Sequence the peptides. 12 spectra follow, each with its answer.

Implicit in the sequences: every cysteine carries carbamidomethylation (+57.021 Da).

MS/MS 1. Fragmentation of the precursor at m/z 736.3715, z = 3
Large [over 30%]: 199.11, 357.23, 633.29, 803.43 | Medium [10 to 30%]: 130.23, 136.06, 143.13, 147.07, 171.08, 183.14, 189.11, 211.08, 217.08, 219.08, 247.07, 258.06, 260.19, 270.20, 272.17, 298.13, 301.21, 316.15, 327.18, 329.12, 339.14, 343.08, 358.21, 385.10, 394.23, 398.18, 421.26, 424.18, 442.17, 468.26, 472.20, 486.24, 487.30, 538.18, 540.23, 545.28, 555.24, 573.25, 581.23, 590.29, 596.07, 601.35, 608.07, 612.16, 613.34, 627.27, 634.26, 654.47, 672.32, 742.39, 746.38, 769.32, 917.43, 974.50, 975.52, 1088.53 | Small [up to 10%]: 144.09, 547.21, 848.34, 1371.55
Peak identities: 357.23 is y3, 199.11 is b2-18, 633.29 is y5, 803.43 is y7, 468.26 is y4-18, 298.13 is b3-18, 442.17 is b5-18, 573.25 is b6, 974.50 is y9, 189.11 is a2, 486.24 is y4, 260.19 is y2, 358.21 is y3 isotope, 217.08 is b2, 316.15 is b3, 917.43 is y8, 385.10 is b4-18, 746.38 is y6, 147.07 is y1, 634.26 is y5 isotope, 555.24 is b6-18, 545.28 is a6 or y10^2, 672.32 is b7, 1088.53 is y10
Proposed sequence: DTVSGIVFADNNGNGLFEPLK - confident, 99%
Source protein: Cna B-type (Tery_3498, Q10YT6)
Organism: Trichodesmium erythraeum
Residues whose order the peaks leave open: D1-T2, S4-I6, F8-N11

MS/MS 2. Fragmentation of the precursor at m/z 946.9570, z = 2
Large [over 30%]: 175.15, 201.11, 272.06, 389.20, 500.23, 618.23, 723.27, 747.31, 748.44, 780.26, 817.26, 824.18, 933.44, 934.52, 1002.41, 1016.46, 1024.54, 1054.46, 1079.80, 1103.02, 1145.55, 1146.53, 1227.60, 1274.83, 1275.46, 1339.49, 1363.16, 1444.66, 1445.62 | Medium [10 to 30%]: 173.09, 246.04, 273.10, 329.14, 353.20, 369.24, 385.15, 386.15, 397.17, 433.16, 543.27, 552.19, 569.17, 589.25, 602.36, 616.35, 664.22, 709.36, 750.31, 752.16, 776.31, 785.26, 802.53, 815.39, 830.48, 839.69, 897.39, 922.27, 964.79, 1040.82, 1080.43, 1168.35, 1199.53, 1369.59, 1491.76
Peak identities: 272.06 is b3, 201.11 is b2, 618.23 is y5, 1146.53 is b10, 175.15 is y1, 933.44 is y7, 1275.46 is b11, 747.31 is y6, 389.20 is y3, 173.09 is a2, 1080.43 is y8, 385.15 is b4, 802.53 is y13-18^2
Proposed sequence: AEALGLEEM[+15.9949]WETQTIR - confident, 99%
Source protein: Fructosamine kinase (Tery_2965, Q110F1)
Organism: Trichodesmium erythraeum
Residues whose order the peaks leave open: A1-E2, G5-E8, T12-Q13, T14-I15

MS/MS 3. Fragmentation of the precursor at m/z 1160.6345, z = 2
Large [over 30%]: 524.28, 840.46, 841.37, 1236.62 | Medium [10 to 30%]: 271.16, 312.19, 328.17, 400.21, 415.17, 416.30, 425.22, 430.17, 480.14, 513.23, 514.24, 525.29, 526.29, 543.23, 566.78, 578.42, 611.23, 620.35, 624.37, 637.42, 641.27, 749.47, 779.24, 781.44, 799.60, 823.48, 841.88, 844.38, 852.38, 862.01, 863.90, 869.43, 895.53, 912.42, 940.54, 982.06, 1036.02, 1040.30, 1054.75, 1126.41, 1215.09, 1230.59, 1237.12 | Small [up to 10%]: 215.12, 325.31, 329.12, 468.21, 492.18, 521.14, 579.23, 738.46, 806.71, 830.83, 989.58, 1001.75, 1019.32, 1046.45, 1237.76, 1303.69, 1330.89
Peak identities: 840.46 is y8, 841.37 is y8 isotope, 823.48 is y8-17, 416.30 is y4, 799.60 is b8, 912.42 is b9, 781.44 is b8-18, 895.53 is b9-17, 513.23 is b5, 400.21 is b4
Proposed sequence: EAAQITANLNNQLVPVNNVLGK - probable, 90%
Source protein: CopG-like DNA-binding (Tery_4108, Q10XA8)
Organism: Trichodesmium erythraeum
Residues whose order the peaks leave open: E1-Q4, T6-N8, N10-V14, P15-N18, V19-K22

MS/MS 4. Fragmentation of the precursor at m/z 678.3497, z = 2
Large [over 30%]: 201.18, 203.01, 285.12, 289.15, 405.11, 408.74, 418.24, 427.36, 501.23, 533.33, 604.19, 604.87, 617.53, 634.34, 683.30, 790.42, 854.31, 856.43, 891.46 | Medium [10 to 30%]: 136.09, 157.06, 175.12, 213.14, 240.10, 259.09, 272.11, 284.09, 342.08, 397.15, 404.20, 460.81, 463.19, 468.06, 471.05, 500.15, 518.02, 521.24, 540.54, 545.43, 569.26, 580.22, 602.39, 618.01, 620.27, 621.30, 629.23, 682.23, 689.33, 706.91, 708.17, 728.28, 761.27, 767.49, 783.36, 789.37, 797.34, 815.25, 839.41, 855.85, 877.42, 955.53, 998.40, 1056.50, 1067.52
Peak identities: 289.15 is y2, 501.23 is y4, 201.18 is a2, 1067.52 is b9, 272.11 is y2-17, 157.06 is y1-18, 342.08 is b3, 175.12 is y1, 404.20 is y3
Proposed sequence: DLIIERDPDNR - probable, 90%
Source protein: Periplasmic protein TonB links inner and outer membranes-like (Tery_2593, Q111N4)
Organism: Trichodesmium erythraeum
Residues whose order the peaks leave open: D1-I3, I4-D7

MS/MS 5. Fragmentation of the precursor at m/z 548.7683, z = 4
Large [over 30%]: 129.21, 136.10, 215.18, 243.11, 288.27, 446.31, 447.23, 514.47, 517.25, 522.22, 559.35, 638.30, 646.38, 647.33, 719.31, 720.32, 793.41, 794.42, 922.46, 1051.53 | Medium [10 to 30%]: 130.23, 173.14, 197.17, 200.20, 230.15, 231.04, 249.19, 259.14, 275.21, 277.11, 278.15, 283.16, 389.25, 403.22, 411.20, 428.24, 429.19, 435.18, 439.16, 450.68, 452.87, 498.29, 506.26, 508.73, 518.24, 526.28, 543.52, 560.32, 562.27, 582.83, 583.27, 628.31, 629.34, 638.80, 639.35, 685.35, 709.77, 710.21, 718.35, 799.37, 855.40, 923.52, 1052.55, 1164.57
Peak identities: 446.31 is y4, 136.10 is imm Y, 559.35 is y5, 646.38 is y6, 793.41 is y7, 1051.53 is y9, 922.46 is y8, 522.22 is b4, 799.37 is b6, 560.32 is y5 isotope, 389.25 is y3, 1052.55 is y9 isotope, 583.27 is y10^2, 526.28 is y9^2, 275.21 is y2, 450.68 is b7^2, 1164.57 is y10, 562.27 is b9-18^2, 428.24 is y4-18, 685.35 is b5
Proposed sequence: YKDDYNTQIEEFSIGNKK - confident, 99%
Source protein: Dihydropteroate synthase (Tery_0697, Q118E2)
Organism: Trichodesmium erythraeum
Residues whose order the peaks leave open: Y1-D4

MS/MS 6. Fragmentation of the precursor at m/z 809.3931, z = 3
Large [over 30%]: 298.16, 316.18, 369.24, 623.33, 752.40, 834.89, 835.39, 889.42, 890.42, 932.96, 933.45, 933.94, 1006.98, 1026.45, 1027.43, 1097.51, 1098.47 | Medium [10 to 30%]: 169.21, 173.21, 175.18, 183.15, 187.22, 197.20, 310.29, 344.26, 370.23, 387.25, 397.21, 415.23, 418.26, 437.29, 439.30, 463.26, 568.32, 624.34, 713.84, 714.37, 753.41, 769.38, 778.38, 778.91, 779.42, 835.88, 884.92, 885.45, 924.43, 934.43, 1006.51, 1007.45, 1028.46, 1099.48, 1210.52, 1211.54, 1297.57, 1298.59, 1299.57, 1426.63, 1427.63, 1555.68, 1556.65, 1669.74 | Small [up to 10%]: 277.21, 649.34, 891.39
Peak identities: 933.45 is y16^2, 1026.45 is y8, 889.42 is y7, 835.39 is y14^2, 1027.43 is y8 isotope, 1097.51 is y9, 298.16 is b3-18, 890.42 is y7 isotope, 316.18 is b3, 1098.47 is y9 isotope, 1006.98 is y17^2, 752.40 is y6, 623.33 is y5, 1297.57 is y11, 1298.59 is y11 isotope, 397.21 is b4-18, 884.92 is y15^2, 753.41 is y6 isotope, 778.38 is y13^2, 624.34 is y5 isotope, 1210.52 is y10, 415.23 is b4, 437.29 is y3, 1426.63 is y12, 1556.65 is y13 isotope, 1555.68 is y13, 1211.54 is y10 isotope, 183.15 is b2-18, 175.18 is y1, 924.43 is y16-17^2 or y16-18^2, 769.38 is b14^2 or y13-18^2, 713.84 is y12^2, 649.34 is y11^2
Proposed sequence: EADVFPVLEESLAHHEGEYVR - confident, 99%
Source protein: Carboxysome assembly protein CcmM (Tery_3849, Q10XY3)
Organism: Trichodesmium erythraeum
Residues whose order the peaks leave open: E1-D3, G17-E18, Y19-V20

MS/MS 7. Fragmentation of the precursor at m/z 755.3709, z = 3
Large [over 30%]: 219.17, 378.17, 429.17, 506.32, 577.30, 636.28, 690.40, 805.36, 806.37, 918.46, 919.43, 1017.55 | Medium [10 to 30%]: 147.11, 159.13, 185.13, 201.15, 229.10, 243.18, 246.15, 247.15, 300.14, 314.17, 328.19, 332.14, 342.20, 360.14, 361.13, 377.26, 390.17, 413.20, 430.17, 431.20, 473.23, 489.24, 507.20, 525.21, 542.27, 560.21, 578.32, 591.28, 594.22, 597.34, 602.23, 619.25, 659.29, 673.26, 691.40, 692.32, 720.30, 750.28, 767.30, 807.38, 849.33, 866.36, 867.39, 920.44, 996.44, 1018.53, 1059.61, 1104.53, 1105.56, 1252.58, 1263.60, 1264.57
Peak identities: 805.36 is y7, 918.46 is y8, 219.17 is a2, 919.43 is y8 isotope, 577.30 is y5, 806.37 is y7 isotope, 690.40 is y6, 506.32 is y4, 636.28 is b5, 1017.55 is y9, 377.26 is y3, 247.15 is b2, 489.24 is b4, 1018.53 is y9 isotope, 147.11 is y1, 361.13 is b3, 691.40 is y6 isotope, 849.33 is b7-17, 1104.53 is y10, 866.36 is b7, 578.32 is y5 isotope, 360.14 is y3-17, 246.15 is y2, 1059.61 is b18^2, 720.30 is b6-17, 996.44 is b8-17, 619.25 is b5-17, 229.10 is b2-18 or y2-17
Proposed sequence: VFNQFTEM[+15.9949]FSVLDLAEMVK - confident, 99%
Source protein: UDP-sulfoquinovose synthase (Tery_0398, Q119G0)
Organism: Trichodesmium erythraeum
Residues whose order the peaks leave open: V1-F2, T6-E7, M8-F9

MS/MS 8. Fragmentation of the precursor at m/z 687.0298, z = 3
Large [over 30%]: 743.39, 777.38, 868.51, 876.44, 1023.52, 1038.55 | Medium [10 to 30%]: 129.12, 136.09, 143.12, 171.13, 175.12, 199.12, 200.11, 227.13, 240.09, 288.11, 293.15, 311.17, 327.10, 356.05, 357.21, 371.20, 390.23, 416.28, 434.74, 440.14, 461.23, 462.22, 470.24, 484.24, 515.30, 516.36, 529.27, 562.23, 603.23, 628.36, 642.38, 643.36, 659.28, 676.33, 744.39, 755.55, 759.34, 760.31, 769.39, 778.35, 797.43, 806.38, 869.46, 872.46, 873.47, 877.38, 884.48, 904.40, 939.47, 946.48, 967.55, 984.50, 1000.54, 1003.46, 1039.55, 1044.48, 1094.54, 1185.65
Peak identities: 743.39 is y6, 797.43 is b7, 515.30 is y4, 628.36 is y5, 199.12 is a2, 175.12 is y1, 416.28 is y3, 744.39 is y6 isotope, 659.28 is b11^2, 872.46 is y7, 227.13 is b2, 1000.54 is y8, 288.11 is y2, 484.24 is b4
Proposed sequence: ILEQSILDM[+15.9949]QEDLVQLR - probable, 90%
Source protein: Phage shock protein A, PspA (Tery_4081, Q10XD4)
Organism: Trichodesmium erythraeum
Residues whose order the peaks leave open: E3-Q4, S5-L7, D8-M9

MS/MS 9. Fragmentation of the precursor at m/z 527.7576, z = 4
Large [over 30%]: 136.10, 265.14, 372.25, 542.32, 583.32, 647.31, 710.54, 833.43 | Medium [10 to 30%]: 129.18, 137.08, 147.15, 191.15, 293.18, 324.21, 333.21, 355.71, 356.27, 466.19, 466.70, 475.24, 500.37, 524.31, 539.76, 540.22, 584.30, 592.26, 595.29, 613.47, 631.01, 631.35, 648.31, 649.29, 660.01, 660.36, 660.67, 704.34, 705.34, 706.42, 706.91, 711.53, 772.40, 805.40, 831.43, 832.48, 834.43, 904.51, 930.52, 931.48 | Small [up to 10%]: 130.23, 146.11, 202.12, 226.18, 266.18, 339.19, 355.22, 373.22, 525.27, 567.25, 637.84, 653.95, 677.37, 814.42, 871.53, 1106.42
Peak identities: 136.10 is imm Y, 265.14 is a2, 372.25 is y3, 710.54 is y6, 540.22 is b9^2, 293.18 is b2, 147.15 is y1, 500.37 is y4, 129.18 is y1-18, 613.47 is y5, 567.25 is b4-18, 373.22 is y3 isotope
Proposed sequence: YEYEGHGKDDGFPIKPQK - probable, 90%
Source protein: Acetolactate synthase, large subunit (Tery_1928, Q113Z1)
Organism: Trichodesmium erythraeum
Residues whose order the peaks leave open: Y1-E2, Y3-D9, D10-F12, P16-Q17

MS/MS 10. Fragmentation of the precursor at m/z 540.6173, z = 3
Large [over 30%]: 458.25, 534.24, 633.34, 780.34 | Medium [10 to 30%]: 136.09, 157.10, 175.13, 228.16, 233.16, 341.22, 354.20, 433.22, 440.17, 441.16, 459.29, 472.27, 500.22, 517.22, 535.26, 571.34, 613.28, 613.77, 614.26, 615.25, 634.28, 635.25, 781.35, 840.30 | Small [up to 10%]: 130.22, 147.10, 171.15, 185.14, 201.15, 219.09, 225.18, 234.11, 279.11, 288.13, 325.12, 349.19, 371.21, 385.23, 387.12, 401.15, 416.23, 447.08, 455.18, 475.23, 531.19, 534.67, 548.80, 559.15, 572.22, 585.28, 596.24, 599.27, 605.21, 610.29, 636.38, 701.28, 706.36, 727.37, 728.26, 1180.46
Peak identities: 534.24 is y5, 633.34 is y6, 780.34 is y7, 433.22 is y4, 341.22 is b3, 634.28 is y6 isotope, 228.16 is b2, 781.35 is y7 isotope, 840.30 is b8, 517.22 is y5-17, 175.13 is y1, 440.17 is b4, 157.10 is y1-18, 727.37 is b7, 585.28 is b11-18^2, 1180.46 is y11, 416.23 is y4-17
Proposed sequence: VQLVGDDLFVTNGSR - confident, 99%
Source protein: Enolase (eno, Q110V4)
Organism: Trichodesmium erythraeum
Residues whose order the peaks leave open: V1-Q2, G5-D7, N12-S14

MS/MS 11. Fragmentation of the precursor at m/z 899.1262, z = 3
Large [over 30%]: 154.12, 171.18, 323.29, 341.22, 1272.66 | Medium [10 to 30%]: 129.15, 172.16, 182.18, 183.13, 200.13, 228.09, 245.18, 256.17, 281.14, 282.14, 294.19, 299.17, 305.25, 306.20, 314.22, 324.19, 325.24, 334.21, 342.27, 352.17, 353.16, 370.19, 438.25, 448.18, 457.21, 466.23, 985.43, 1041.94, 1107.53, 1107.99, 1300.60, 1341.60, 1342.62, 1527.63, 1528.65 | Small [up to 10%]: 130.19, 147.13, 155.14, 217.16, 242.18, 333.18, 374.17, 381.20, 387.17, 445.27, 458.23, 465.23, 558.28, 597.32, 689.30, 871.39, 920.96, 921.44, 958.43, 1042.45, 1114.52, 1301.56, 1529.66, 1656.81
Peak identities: 200.13 is a2, 353.16 is b4-17, 1528.65 is y14 isotope, 282.14 is b3-17, 352.17 is b4-18, 1527.63 is y14, 294.19 is y2, 466.23 is b5-17, 448.18 is y12^3, 228.09 is b2, 1107.53 is y20^2, 370.19 is b4, 985.43 is y18^2, 299.17 is b3, 129.15 is y1-18, 1341.60 is y12, 1041.94 is y19^2, 457.21 is y3, 281.14 is b3-18, 689.30 is y5, 465.23 is b5-18, 558.28 is y4, 147.13 is y1, 597.32 is b6-17, 958.43 is y8, 1114.52 is y9, 242.18 is b5^2
Proposed sequence: QVAAIMLEALQGEGGIRPGDMTYFK - confident, 99%
Source protein: Acetylornithine aminotransferase (argD, Q111I1)
Organism: Trichodesmium erythraeum
Residues whose order the peaks leave open: Q1-V2, E8-Q11, G12-E13, G14-I16, P18-D20

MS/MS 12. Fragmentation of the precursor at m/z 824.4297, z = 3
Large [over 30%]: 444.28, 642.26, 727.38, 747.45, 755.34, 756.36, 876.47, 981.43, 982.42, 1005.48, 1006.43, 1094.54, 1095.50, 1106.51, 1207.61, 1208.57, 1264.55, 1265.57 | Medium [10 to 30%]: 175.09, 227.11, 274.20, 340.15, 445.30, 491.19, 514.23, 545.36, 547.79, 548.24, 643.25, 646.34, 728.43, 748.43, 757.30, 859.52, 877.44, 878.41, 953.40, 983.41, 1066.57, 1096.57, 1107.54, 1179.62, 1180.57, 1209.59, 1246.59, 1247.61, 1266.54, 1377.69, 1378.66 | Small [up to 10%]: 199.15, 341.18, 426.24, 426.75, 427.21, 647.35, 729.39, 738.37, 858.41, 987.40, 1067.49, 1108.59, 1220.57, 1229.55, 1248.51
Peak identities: 755.34 is b6, 981.43 is b8, 1264.55 is y12 or b11, 756.36 is b6 isotope, 1094.54 is b9, 876.47 is y8, 982.42 is b8 isotope, 747.45 is y7, 1005.48 is y9, 1095.50 is b9 isotope, 1106.51 is y10, 1207.61 is y11 or b10, 444.28 is y4, 642.26 is b5, 727.38 is a6, 1006.43 is y9 isotope, 1107.54 is y10 isotope, 514.23 is b4, 877.44 is y8 isotope, 646.34 is y6, 1246.59 is b11-18 or y12-18, 748.43 is y7 isotope, 545.36 is y5, 1066.57 is a9, 547.79 is b9^2, 175.09 is y1, 491.19 is b8^2, 1378.66 is y13 isotope, 1377.69 is y13, 953.40 is a8, 445.30 is y4 isotope, 274.20 is y2, 426.75 is b7^2, 987.40 is y9-18, 647.35 is y6 isotope, 858.41 is y8-18, 738.37 is b6-17, 426.24 is y4-18
Proposed sequence: NRQDQLPELIGTTEETTTGIVR - confident, 99%
Source protein: Adenosylhomocysteinase (ahcY, Q111K6)
Organism: Trichodesmium erythraeum
Residues whose order the peaks leave open: N1-D4, I10-T12, G19-I20

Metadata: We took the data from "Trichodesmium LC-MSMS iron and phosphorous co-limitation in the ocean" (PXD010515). The sample analysed here came from Trichodesmium erythraeum IMS101. Experimental condition: strain: IMS101. The digestion used trypsin. Tandem mass spectra were obtained on Orbitrap Fusion. Fragment tolerance: 0.5 m/z.